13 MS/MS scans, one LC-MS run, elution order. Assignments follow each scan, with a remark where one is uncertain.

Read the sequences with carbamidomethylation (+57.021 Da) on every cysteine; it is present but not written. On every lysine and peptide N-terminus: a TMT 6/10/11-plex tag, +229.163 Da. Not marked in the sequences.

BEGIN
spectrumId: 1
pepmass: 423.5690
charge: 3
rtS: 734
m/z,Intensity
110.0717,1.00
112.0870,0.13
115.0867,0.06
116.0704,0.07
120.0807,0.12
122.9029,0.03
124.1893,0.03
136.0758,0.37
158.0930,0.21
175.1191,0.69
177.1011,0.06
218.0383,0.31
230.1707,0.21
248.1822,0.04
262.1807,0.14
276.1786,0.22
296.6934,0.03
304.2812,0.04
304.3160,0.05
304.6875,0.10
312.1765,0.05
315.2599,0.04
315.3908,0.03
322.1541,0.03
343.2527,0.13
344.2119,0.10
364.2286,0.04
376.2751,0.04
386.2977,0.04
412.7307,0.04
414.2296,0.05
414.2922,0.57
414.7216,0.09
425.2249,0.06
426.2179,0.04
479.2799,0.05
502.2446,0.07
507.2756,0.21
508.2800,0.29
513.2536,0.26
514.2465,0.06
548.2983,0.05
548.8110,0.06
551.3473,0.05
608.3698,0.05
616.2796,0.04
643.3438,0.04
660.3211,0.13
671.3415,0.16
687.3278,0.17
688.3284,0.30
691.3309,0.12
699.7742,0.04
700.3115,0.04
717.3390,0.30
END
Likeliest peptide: LAHGFSNHR as its M+1 isotope - confident
Molecular formula: C53[13C]4H87N18[15N]O14; Calculated monoisotopic mass: 1266.6784 Da; Share of listed intensity explained: 57%; Protein's organism: Rattus norvegicus; Order taken from the database: none
Matched peaks:
y(1)	175.1191
y(2)	312.1765
y(3)	426.2179
y(4)	513.2536
y(5)	660.3211
y(6)	717.3390
b(1)	343.2527
b(2)	414.2922
b(3)	551.3473
b(3)++	276.1786
b(4)	608.3698
b(4)++	304.6875
y(1)-NH3	158.0930
y(5)-NH3++	322.1541
y(6)-NH3	700.3115
b(6)-H2O++	412.7307
a(1)	315.2599
a(2)	386.2977
H immonium	110.0717
R-NH3 immonium	112.0870
F immonium	120.0807
cleaved tag	230.1707

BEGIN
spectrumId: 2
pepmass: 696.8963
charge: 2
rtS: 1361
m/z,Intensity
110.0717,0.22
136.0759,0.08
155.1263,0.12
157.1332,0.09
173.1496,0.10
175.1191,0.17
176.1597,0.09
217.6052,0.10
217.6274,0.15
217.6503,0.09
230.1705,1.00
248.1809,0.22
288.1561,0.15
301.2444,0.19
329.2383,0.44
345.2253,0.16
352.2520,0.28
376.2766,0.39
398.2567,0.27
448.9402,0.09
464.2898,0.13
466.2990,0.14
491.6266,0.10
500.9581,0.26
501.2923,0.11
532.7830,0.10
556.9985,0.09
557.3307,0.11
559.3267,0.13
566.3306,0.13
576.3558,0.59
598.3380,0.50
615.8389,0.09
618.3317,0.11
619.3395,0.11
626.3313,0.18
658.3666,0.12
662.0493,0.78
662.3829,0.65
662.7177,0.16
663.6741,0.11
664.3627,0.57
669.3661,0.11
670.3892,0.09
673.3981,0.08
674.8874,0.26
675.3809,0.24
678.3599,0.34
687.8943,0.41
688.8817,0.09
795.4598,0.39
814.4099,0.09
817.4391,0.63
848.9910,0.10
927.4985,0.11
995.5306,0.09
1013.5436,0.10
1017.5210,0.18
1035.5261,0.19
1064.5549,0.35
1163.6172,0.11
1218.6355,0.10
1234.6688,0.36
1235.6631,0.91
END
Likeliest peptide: VHLTDAEK plus a sodium ion in place of a proton (+21.982 Da), site not determined - fairly confident
Matched peaks:
y(1)	376.2766
y(3)	576.3558
y(5)	814.4099
y(6)	927.4985
y(7)	1064.5549
y(7)++	532.7830
b(1)	329.2383
b(2)	466.2990
b(5)	817.4391
b(7)	1017.5210
y(3)-NH3	559.3267
a(1)	301.2444
p-H2O++	687.8943
H immonium	110.0717
cleaved tag	230.1705

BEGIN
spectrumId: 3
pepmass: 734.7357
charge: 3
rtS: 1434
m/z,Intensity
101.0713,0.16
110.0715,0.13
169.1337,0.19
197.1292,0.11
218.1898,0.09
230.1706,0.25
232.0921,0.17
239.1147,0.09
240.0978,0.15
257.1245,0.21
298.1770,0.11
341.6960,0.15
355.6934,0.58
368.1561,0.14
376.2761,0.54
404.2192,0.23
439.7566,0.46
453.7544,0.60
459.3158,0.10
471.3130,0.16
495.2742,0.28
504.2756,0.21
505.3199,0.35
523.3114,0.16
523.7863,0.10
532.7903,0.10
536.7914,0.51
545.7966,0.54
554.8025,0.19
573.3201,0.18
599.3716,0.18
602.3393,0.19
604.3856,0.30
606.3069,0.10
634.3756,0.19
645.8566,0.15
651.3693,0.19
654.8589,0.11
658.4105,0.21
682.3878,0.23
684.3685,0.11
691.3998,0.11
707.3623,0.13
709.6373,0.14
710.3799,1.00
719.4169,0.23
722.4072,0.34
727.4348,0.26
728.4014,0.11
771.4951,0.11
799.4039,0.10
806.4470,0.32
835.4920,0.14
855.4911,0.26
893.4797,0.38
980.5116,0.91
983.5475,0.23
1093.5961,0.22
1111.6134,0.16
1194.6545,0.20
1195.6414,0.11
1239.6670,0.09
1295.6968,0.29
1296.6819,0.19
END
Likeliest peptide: QGTGHPVTTISSSDVEK as its M+1 isotope - confident
Molecular formula: C88[13C]8H159N23[15N]2O33; Calculated monoisotopic mass: 2200.1741 Da; Share of listed intensity explained: 62%; Protein's organism: Rattus norvegicus; Order taken from the database: Q1-G4
Matched peaks:
y(1)	376.2761
y(2)	505.3199
y(3)	604.3856
y(4)	719.4169
y(5)	806.4470
y(6)	893.4797
y(7)	980.5116
y(8)	1093.5961
y(9)	1194.6545
y(10)	1295.6968
b(4)	573.3201
b(5)	710.3799
b(5)++	355.6934
b(6)++	404.2192
b(7)++	453.7544
b(8)++	504.2756
b(9)++	554.8025
b(11)++	654.8589
b(14)++	799.4039
b(8)-H2O++	495.2742
b(9)-H2O++	545.7966
b(10)-H2O++	602.3393
b(11)-H2O++	645.8566
a(5)	682.3878
p-H2O+++	728.4014
internal PV-CO	169.1337
internal PV	197.1292
internal PVT	298.1770
Q immonium	101.0713
H immonium	110.0715
cleaved tag	230.1706

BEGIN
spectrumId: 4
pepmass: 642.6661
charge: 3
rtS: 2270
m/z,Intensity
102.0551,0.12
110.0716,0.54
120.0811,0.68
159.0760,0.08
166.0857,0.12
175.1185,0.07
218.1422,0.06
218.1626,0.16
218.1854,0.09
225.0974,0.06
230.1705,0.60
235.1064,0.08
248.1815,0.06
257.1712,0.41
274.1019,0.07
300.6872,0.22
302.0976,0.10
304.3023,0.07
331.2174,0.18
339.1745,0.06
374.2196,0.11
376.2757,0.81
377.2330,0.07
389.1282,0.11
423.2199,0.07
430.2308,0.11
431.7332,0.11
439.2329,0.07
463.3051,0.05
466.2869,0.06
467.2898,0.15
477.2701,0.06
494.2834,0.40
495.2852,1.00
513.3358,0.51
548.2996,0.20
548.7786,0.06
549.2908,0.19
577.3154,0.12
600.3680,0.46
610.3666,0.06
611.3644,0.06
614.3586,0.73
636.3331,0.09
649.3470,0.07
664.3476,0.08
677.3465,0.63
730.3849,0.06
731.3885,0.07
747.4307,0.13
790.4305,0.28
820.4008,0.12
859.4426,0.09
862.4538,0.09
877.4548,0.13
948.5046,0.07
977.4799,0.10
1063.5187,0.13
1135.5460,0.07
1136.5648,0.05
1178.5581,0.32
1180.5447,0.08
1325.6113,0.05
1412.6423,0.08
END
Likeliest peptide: FGNELSADDFSHK as its M+1 isotope - confident
Molecular formula: C80[13C]8H131N19[15N]2O27; Calculated monoisotopic mass: 1923.9732 Da; Share of listed intensity explained: 64%; Order taken from the database: G2-N3
Matched peaks:
y(1)	376.2757
y(2)	513.3358
y(2)++	257.1712
y(3)	600.3680
y(3)++	300.6872
y(4)	747.4307
y(4)++	374.2196
y(5)	862.4538
y(5)++	431.7332
y(6)	977.4799
y(8)	1135.5460
b(1)	377.2330
b(3)	548.2996
b(4)	677.3465
b(5)	790.4305
b(6)	877.4548
b(7)	948.5046
b(8)	1063.5187
b(9)	1178.5581
b(10)	1325.6113
b(11)	1412.6423
y(5)-NH3++	423.2199
b(6)-H2O	859.4426
a(4)	649.3470
p-H2O+++	636.3331
internal SA	159.0760
internal SH	225.0974
internal FS	235.1064
internal SAD	274.1019
internal ADD	302.0976
internal SADD	389.1282
E immonium	102.0551
H immonium	110.0716
F immonium	120.0811
cleaved tag	230.1705

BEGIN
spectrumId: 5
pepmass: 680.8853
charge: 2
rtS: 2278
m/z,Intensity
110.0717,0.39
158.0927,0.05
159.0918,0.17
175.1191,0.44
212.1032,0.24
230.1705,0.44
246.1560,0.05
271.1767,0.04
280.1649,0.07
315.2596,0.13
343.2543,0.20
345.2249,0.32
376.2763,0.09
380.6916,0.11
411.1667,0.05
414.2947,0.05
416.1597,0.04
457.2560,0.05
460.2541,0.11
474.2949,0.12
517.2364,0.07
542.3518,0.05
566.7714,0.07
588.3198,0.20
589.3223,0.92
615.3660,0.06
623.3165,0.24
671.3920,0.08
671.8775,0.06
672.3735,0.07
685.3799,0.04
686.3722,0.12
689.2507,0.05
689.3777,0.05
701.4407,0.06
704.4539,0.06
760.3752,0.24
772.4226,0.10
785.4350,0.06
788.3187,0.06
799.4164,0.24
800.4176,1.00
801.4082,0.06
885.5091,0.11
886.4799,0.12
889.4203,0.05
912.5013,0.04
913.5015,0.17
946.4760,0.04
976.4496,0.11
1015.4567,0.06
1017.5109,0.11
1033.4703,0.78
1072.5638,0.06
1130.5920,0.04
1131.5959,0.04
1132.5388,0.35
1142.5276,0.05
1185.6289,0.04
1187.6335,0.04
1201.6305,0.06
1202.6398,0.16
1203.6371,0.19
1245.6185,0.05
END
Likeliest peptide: LAQENTWLR as its M+1 isotope - confident
Molecular formula: C58[13C]4H99N16[15N]O17; Calculated monoisotopic mass: 1358.7509 Da; Share of listed intensity explained: 22%; Protein's organism: Rattus norvegicus; Order taken from the database: none
Matched peaks:
y(1)	175.1191
y(5)	689.3777
y(7)	946.4760
y(8)	1017.5109
b(1)	343.2543
b(2)	414.2947
b(3)	542.3518
b(4)	671.3920
b(5)	785.4350
b(6)	886.4799
b(7)	1072.5638
y(1)-NH3	158.0927
y(2)-NH3	271.1767
y(3)-NH3	457.2560
a(1)	315.2596
W immonium	159.0918
cleaved tag	230.1705

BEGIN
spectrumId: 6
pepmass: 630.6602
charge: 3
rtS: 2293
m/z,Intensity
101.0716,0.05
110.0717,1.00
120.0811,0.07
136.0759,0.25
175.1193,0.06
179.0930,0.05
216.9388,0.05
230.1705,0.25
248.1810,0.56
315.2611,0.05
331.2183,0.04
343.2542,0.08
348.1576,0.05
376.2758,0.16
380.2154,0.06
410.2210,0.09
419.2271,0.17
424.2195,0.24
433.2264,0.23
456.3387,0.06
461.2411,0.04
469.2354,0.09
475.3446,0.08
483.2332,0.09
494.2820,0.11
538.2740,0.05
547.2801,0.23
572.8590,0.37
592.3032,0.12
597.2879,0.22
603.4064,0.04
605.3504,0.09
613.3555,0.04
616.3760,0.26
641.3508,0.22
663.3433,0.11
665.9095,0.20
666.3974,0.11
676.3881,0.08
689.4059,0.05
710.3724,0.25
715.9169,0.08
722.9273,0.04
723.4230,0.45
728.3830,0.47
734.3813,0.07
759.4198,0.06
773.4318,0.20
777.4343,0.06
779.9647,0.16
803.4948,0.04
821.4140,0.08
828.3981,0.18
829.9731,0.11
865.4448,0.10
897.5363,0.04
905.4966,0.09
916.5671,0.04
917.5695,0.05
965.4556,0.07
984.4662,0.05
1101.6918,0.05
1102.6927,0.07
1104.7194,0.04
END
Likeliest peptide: FLDATQYSAAGSSSVR as its M+1 isotope - fairly confident
Molecular formula: C79[13C]4H130N21[15N]O28; Calculated monoisotopic mass: 1887.9529 Da; Share of listed intensity explained: 16%; Protein's organism: Rattus norvegicus; Order taken from the database: F1-D3, G11-V15
Matched peaks:
y(1)	175.1193
y(6)	592.3032
y(7)	663.3433
y(8)	734.3813
y(9)	821.4140
b(3)	605.3504
b(4)	676.3881
b(5)	777.4343
b(6)	905.4966
b(5)-H2O	759.4198
Q immonium	101.0716
F immonium	120.0811
Y immonium	136.0759
cleaved tag	230.1705

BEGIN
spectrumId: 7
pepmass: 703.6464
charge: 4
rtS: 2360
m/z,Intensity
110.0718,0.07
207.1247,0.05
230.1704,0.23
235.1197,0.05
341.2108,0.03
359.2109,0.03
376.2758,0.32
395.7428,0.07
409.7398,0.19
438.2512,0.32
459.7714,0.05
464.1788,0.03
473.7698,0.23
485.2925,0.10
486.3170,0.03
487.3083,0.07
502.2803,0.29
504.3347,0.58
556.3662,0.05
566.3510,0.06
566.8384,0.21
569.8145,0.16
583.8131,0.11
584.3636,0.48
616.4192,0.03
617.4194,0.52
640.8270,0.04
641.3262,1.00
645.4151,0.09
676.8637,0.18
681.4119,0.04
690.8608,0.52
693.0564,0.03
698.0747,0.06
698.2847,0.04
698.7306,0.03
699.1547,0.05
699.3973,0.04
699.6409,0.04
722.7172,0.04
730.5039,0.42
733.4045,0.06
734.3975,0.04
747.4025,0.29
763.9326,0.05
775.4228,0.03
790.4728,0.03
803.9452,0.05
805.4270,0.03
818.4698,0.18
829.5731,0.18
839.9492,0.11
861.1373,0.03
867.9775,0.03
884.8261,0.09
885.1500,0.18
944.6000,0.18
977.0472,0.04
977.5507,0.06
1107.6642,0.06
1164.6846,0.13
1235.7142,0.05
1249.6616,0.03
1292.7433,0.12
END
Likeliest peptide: EFVEACLNKEPSFRPTAK as its M+1 isotope - tentative
Matched peaks:
y(1)	376.2758
y(4)	645.4151
y(8)++	566.8384
y(14)+++	693.0564
b(1)	359.2109
b(4)	734.3975
b(5)	805.4270
b(9)++	775.4228
b(10)++	839.9492
b(14)+++	722.7172
cleaved tag	230.1704

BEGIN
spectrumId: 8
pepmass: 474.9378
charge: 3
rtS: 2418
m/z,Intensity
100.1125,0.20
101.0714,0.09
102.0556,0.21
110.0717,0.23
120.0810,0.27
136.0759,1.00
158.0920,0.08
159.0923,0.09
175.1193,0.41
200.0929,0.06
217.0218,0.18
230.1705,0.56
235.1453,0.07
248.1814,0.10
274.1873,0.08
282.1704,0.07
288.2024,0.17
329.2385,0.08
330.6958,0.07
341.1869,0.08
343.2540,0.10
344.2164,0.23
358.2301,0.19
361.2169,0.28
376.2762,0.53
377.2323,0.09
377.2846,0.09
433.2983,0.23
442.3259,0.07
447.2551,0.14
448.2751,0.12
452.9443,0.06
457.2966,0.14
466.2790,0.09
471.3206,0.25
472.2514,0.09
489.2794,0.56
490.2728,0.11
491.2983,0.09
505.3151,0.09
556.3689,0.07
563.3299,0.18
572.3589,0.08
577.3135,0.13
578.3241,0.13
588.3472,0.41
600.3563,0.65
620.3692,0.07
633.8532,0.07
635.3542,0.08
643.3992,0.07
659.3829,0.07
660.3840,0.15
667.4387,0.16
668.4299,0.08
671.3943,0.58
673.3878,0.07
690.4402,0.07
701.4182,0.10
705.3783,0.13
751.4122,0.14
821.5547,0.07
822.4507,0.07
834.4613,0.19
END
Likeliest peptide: GALEAYVQSVR as its M+1 isotope - confident
Molecular formula: C60[13C]4H105N16[15N]O19; Calculated monoisotopic mass: 1420.7877 Da; Share of listed intensity explained: 50%; Protein's organism: Rattus norvegicus; Order taken from the database: G1-A2, L3-E4
Matched peaks:
y(1)	175.1193
y(2)	274.1873
y(3)	361.2169
y(4)	489.2794
y(5)	588.3472
y(6)	751.4122
y(7)	822.4507
b(2)	358.2301
b(4)	600.3563
b(5)	671.3943
b(6)	834.4613
y(1)-NH3	158.0920
y(4)-NH3	472.2514
a(4)	572.3589
a(5)	643.3992
Q immonium	101.0714
E immonium	102.0556
Y immonium	136.0759
cleaved tag	230.1705

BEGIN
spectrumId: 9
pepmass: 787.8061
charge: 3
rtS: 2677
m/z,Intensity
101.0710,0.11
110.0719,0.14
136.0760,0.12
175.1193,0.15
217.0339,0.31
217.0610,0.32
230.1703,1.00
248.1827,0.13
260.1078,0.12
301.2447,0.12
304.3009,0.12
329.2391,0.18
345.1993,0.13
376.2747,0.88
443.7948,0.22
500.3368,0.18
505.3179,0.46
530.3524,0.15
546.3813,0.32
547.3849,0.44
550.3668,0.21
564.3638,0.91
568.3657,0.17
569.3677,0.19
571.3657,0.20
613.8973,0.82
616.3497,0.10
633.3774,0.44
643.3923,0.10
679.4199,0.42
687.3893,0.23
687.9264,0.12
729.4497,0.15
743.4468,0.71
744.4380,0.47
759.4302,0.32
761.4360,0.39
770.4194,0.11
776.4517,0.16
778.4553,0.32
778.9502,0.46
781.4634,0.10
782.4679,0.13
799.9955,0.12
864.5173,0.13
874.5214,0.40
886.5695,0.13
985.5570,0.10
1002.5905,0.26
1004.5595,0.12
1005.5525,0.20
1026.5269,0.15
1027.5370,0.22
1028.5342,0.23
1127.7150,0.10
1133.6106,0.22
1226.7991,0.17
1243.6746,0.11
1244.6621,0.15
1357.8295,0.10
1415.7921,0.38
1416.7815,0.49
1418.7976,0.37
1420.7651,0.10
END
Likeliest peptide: KGLELQVMQLQQEK as its M+2 isotope - confident
Molecular formula: C96[13C]12H186N23[15N]3O29S; Calculated monoisotopic mass: 2358.3913 Da; Share of listed intensity explained: 50%; Protein's organism: Rattus norvegicus; Order taken from the database: K1-E4
Matched peaks:
y(1)	376.2747
y(2)	505.3179
y(3)	633.3774
y(4)	761.4360
y(5)	874.5214
y(6)	1002.5905
y(7)	1133.6106
b(4)	886.5695
b(4)++	443.7948
b(5)++	500.3368
b(6)	1127.7150
b(6)++	564.3638
b(7)	1226.7991
b(7)++	613.8973
b(8)	1357.8295
b(8)++	679.4199
b(9)++	743.4468
b(10)++	799.9955
y(3)-NH3	616.3497
y(6)-NH3	985.5570
p-NH3+++	781.4634
internal MQ	260.1078
Q immonium	101.0710
cleaved tag	230.1703

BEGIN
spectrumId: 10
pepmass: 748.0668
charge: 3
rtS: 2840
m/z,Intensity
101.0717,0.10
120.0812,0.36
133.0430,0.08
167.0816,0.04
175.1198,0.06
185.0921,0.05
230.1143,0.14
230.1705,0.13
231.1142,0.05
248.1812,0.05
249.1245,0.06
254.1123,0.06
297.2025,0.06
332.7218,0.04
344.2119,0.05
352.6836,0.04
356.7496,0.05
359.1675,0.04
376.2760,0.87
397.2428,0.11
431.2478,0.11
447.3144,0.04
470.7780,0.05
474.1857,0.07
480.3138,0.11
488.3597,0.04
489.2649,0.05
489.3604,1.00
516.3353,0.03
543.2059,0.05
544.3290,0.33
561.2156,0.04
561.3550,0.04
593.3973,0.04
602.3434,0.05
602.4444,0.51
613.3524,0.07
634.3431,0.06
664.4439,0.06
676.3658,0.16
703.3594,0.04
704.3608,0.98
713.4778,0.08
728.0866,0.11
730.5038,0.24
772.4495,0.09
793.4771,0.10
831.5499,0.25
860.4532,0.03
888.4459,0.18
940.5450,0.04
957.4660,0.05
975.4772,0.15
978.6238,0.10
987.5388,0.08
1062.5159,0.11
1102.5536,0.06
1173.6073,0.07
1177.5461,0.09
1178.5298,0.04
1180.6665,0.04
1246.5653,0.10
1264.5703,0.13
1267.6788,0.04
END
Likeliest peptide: LHLAEFQ[+0.9840]ADSQGLLWQR - leaning; alternatively LHLAEFQADSQGLLWQR as its M+1 isotope - doubtful
Deamidation and a 13C precursor both add about 1 Da.
Protein's organism: Rattus norvegicus
Matched peaks under the best match:
y(1)	175.1198
y(3)	489.2649
y(4)	602.3434
y(6)	772.4495
y(8)	987.5388
y(9)	1102.5536
y(10)	1173.6073
b(2)	480.3138
b(3)	593.3973
b(3)++	297.2025
b(4)	664.4439
b(4)++	332.7218
b(5)	793.4771
b(5)++	397.2428
b(6)	940.5450
b(6)++	470.7780
Q immonium	101.0717
F immonium	120.0812
cleaved tag	230.1705
Probably mixed in: NSLCPSSSNSFTQLLK/3 at m/z 747.74, with y(1) 376.2760, b(2) 431.2478, y(2) 489.3604, b(3) 544.3290, y(3) 602.4444, b(4) 704.3608, y(4) 730.5038, y(5) 831.5499, b(6) 888.4459, b(7) 975.4772, y(6) 978.6238, b(8) 1062.5159

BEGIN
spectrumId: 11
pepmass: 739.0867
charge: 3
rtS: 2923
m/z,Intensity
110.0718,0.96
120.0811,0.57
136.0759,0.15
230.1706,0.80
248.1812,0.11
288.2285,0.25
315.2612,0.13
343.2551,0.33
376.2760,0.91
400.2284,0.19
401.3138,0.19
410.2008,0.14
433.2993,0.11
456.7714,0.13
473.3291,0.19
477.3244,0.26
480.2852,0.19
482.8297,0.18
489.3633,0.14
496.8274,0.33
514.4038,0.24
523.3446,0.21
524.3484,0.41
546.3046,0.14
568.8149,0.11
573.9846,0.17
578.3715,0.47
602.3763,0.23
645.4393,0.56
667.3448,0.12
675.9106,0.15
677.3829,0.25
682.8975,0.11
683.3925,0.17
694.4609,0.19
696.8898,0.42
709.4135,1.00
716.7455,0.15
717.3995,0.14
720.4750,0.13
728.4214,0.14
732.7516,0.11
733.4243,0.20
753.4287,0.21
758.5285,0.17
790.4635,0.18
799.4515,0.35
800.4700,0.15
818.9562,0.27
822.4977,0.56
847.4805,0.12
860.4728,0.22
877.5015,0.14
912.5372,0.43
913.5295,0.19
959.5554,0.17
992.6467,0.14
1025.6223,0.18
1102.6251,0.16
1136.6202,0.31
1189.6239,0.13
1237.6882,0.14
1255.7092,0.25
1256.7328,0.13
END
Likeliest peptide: QQEIALITEHLMTTK as its M+1 isotope - fairly confident
Molecular formula: C92[13C]8H170N22[15N]2O29S; Calculated monoisotopic mass: 2213.2495 Da; Share of listed intensity explained: 48%; Protein's organism: Rattus norvegicus; Order taken from the database: Q1-E3, T8-E9
Matched peaks:
y(1)	376.2760
y(2)	477.3244
y(3)	578.3715
y(4)	709.4135
y(5)	822.4977
y(6)	959.5554
y(6)++	480.2852
y(12)++	800.4700
b(4)	728.4214
b(5)	799.4515
b(6)	912.5372
b(7)	1025.6223
b(9)	1255.7092
b(10)++	696.8898
b(11)++	753.4287
b(12)++	818.9562
b(13)-H2O++	860.4728
p-H2O+++	732.7516
H immonium	110.0718
cleaved tag	230.1706

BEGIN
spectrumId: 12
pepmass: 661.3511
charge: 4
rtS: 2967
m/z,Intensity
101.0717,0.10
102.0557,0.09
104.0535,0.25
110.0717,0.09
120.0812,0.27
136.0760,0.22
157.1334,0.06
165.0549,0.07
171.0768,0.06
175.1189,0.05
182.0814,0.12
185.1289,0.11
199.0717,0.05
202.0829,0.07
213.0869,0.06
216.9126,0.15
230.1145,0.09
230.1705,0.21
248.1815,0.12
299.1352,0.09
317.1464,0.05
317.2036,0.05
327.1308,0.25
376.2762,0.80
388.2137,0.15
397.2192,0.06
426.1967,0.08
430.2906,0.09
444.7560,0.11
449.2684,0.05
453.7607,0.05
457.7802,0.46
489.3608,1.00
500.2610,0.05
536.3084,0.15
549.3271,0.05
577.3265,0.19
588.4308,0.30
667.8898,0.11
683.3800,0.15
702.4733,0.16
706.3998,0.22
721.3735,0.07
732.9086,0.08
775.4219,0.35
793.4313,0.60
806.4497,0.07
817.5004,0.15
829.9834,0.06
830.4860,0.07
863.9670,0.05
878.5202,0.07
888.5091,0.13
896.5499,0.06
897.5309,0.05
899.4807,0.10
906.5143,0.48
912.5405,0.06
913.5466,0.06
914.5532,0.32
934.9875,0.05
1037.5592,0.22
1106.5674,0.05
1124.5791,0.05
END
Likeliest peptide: SLFESIMSTQSSSNPN[+0.9840]NVLK - fairly confident
Molecular formula: C108[13C]8H190N26[15N]2O39S; Calculated monoisotopic mass: 2641.3675 Da; Mass error: +3.0 ppm; Share of listed intensity explained: 71%; Protein's organism: Rattus norvegicus; Order taken from the database: F3-E4, T9-N14
Matched peaks:
y(1)	376.2762
y(2)	489.3608
y(3)	588.4308
y(4)	702.4733
y(5)	817.5004
y(6)	914.5532
y(6)++	457.7802
b(1)	317.2036
b(2)	430.2906
b(4)	706.3998
b(5)	793.4313
b(6)	906.5143
b(7)	1037.5592
b(8)	1124.5791
y(6)-NH3	897.5309
y(6)-NH3++	449.2684
b(5)-H2O	775.4219
b(6)-H2O	888.5091
a(6)	878.5202
internal SN	202.0829
internal PN[+0.9840]	213.0869
internal TQ	230.1145
internal SNP	299.1352
internal STQ	317.1464
internal NPN[+0.9840]	327.1308
internal PN[+0.9840]NV	426.1967
Q immonium	101.0717
E immonium	102.0557
M immonium	104.0535
F immonium	120.0812
cleaved tag	230.1705

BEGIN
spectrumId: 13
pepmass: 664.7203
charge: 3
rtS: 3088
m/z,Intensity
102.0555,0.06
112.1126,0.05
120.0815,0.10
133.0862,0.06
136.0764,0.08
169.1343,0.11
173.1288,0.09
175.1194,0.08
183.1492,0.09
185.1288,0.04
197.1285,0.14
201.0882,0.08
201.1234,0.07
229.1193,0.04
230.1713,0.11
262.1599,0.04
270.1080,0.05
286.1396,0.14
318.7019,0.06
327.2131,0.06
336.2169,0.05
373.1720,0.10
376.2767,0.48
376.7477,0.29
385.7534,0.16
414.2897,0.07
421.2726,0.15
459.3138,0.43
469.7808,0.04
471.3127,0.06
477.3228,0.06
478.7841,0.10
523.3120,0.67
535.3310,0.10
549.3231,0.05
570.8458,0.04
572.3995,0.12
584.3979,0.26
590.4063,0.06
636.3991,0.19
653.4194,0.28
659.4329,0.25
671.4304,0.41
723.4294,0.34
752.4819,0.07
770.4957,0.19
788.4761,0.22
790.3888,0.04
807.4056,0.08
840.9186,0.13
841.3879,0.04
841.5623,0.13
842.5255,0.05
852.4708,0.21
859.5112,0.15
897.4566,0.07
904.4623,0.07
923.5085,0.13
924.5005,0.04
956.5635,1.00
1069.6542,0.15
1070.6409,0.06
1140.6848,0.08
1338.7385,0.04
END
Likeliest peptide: AIGLSVADLAESIM[+15.9949]K - confident
Molecular formula: C82[13C]8H156N18[15N]2O27S; Calculated monoisotopic mass: 1991.1379 Da; Mass error: +0.6 ppm; Share of listed intensity explained: 72%; Peptide ends: one end was not made by the enzyme; Order taken from the database: A1-I2, A7-D8
Matched peaks:
y(1)	376.2767
y(2)	523.3120
y(2)++	262.1599
y(3)	636.3991
y(3)++	318.7019
y(4)	723.4294
y(5)	852.4708
y(6)	923.5085
b(2)	414.2897
b(3)	471.3127
b(4)	584.3979
b(5)	671.4304
b(6)	770.4957
b(8)	956.5635
b(9)	1069.6542
b(10)	1140.6848
y(2)-CH4SO	459.3138
y(3)-CH4SO	572.3995
y(4)-CH4SO	659.4329
y(5)-CH4SO	788.4761
y(6)-CH4SO	859.5112
b(5)-H2O	653.4194
b(6)-H2O	752.4819
b(12)-H2O	1338.7385
internal LS-CO	173.1288
internal LA	185.1288
internal AE	201.0882
internal LS	201.1234
internal DL	229.1193
internal VAD	286.1396
internal SVAD	373.1720
E immonium	102.0555
cleaved tag	230.1713

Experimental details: Sample from Rattus norvegicus. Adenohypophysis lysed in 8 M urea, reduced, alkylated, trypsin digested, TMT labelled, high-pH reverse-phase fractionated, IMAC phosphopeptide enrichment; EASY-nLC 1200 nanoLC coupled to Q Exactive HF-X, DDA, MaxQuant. Sample details: material: adenohypophysis; multiplexed conditions: negative control and GnRH (gonadorelin) treated. Protease used: trypsin. Fragmentation type: HCD.